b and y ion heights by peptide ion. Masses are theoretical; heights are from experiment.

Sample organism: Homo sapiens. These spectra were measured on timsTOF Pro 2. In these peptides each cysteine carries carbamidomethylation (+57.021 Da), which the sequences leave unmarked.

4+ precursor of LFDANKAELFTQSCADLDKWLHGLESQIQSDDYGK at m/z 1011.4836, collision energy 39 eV
{367.198, 44}(y3)  {376.187, 69}(b3)  {463.217, 67}(y8++)  {482.225, 84}(y4)  {501.766, 97}(b9++)
{561.267, 50}(b5)  {625.824, 48}(b11++)  {684.284, 46}(y6)  {689.362, 34}(b6)  {689.854, 100}(b12++)
{733.370, 97}(b13++)  {760.399, 34}(b7)  {812.342, 34}(y7)  {889.441, 8}(b8)  {906.417, 10}(b16++)
{925.426, 43}(y8)  {962.959, 63}(b17++)  {1002.495, 71}(y17++)  {1002.525, 39}(b9)  {1053.485, 49}(y9)
{1060.008, 46}(y18++)  {1140.517, 44}(y10)  {1149.594, 55}(b10)  {1174.064, 41}(y20++)  {1269.559, 36}(y11)
{1333.114, 42}(y23++)  {1397.143, 54}(y24++)  {1439.665, 43}(y13)

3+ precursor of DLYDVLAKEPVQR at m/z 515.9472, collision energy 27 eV
{250.153, 49}(y4++)  {314.674, 69}(y5++)  {392.182, 9}(b3)  {414.240, 42}(y7++)  {470.782, 67}(y8++)
{499.299, 74}(y4)  {507.209, 41}(b4)  {520.317, 44}(y9++)  {577.830, 39}(y10++)  {606.277, 46}(b5)
{628.341, 63}(y5)  {659.362, 100}(y11++)  {756.436, 83}(y6)  {827.473, 52}(y7)  {940.557, 41}(y8)
{1039.626, 14}(y9)

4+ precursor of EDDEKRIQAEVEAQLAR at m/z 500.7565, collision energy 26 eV
{246.156, 21}(y2)  {359.240, 44}(y3)  {360.104, 32}(b3)  {487.299, 34}(y4)  {489.146, 39}(b4)
{507.746, 21}(b8++)  {543.265, 39}(b9++)  {558.336, 100}(y5)  {607.786, 28}(b10++)  {657.320, 50}(b11++)
{687.378, 18}(y6)  {721.842, 23}(b12++)  {757.360, 27}(b13++)  {773.342, 10}(b6)  {786.447, 11}(y7)
{886.427, 21}(b7)  {986.527, 21}(y9)  {1014.485, 14}(b8)  {1085.522, 16}(b9)  {1214.565, 22}(b10)
{1313.633, 19}(b11)

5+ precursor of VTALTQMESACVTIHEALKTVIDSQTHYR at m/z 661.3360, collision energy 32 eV
{510.249, 78}(y8++)  {576.289, 41}(y4)  {610.307, 39}(y10++)  {614.351, 26}(b6)  {704.347, 53}(y5)
{730.896, 62}(y12++)  {791.379, 21}(y6)  {830.936, 54}(y14++)  {899.466, 100}(y15++)  {906.406, 68}(y7)
{1006.532, 59}(y17++)  {1019.490, 51}(y8)  {1056.066, 46}(y18++)  {1118.559, 28}(y9)  {1215.116, 66}(y21++)
{1219.607, 44}(y10)  {1279.637, 17}(y22++)

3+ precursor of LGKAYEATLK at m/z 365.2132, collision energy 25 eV
{260.197, 70}(y2)  {361.245, 63}(y3)  {370.245, 41}(b4)  {432.282, 100}(y4)  {533.308, 80}(b5)
{561.324, 96}(y5)  {662.351, 40}(b6)  {724.388, 82}(y6)  {795.425, 32}(y7)

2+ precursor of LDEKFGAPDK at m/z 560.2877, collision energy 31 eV
{262.140, 27}(y2)  {359.193, 54}(y3)  {486.256, 40}(b4)  {487.251, 21}(y5)  {633.324, 14}(b5)
{634.320, 100}(y6)  {761.383, 27}(b7)  {762.414, 17}(y7)  {891.457, 21}(y8)  {973.463, 32}(b9)
{1006.484, 20}(y9)

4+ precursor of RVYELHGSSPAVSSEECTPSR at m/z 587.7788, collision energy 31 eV
{256.177, 22}(b2)  {262.151, 37}(y2)  {359.204, 22}(y3)  {399.716, 40}(b6++)  {419.240, 15}(b3)
{428.227, 24}(b7++)  {460.251, 15}(y4)  {471.743, 25}(b8++)  {515.259, 41}(b9++)  {548.283, 20}(b4)
{563.786, 29}(b10++)  {576.253, 17}(y10++)  {599.304, 100}(b11++)  {620.282, 29}(y5)  {648.838, 49}(b12++)
{661.367, 17}(b5)  {692.354, 18}(b13++)  {735.870, 22}(b14++)  {749.325, 28}(y6)  {798.426, 36}(b6)
{855.447, 15}(b7)  {864.913, 16}(b16++)  {878.367, 12}(y7)  {942.479, 14}(b8)  {965.399, 9}(y8)
{965.434, 15}(y18++)  {1029.511, 16}(b9)  {1052.431, 10}(y9)

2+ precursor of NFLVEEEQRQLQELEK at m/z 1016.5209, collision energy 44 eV
{375.203, 92}(b3)  {389.239, 89}(y3)  {518.282, 82}(y4)  {603.314, 89}(b5)  {732.356, 100}(b6)
{1145.559, 55}(b9)  {1558.771, 28}(y12)

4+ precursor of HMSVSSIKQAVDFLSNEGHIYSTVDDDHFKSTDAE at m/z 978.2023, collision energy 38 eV
{269.107, 43}(b2)  {356.139, 46}(b3)  {435.172, 67}(y4)  {455.207, 38}(b4)  {467.717, 79}(y8++)
{522.204, 36}(y5)  {525.230, 75}(y9++)  {535.277, 43}(b10++)  {582.744, 51}(y10++)  {584.811, 100}(b11++)
{629.271, 73}(b6)  {642.324, 70}(b12++)  {650.299, 42}(y6)  {715.858, 14}(b13++)  {740.315, 55}(y13++)
{742.355, 41}(b7)  {772.401, 38}(b14++)  {797.368, 34}(y7)  {815.917, 42}(b15++)  {870.450, 27}(b8)
{934.427, 39}(y8)  {937.459, 39}(b17++)  {990.435, 43}(y17++)  {1018.945, 51}(y18++)  {1034.500, 57}(b19++)
{1083.467, 42}(y19++)  {1091.042, 41}(b20++)  {1140.488, 13}(y20++)  {1164.480, 7}(y10)  {1184.004, 61}(y21++)
{1216.089, 6}(b22++)  {1279.507, 28}(y11)  {1371.594, 63}(y24++)  {1421.128, 43}(y25++)  {1431.174, 45}(b26++)
{1488.688, 41}(b27++)  {1566.655, 31}(y14)

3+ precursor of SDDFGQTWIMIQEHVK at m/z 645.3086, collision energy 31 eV
{246.181, 14}(y2)  {318.093, 50}(b3)  {383.240, 18}(y3)  {442.737, 36}(y7++)  {465.162, 23}(b4)
{512.283, 26}(y4)  {522.183, 24}(b5)  {592.318, 21}(y9++)  {640.341, 38}(y5)  {642.842, 32}(y10++)
{650.242, 27}(b6)  {706.871, 15}(y11++)  {735.382, 50}(y12++)  {751.289, 45}(b7)  {753.425, 100}(y6)
{808.916, 20}(y13++)  {866.430, 16}(y14++)  {884.466, 64}(y7)  {923.943, 17}(y15++)  {937.369, 8}(b8)
{997.550, 46}(y8)  {1183.629, 29}(y9)  {1284.677, 20}(y10)  {1412.735, 3}(y11)  {1469.757, 3}(y12)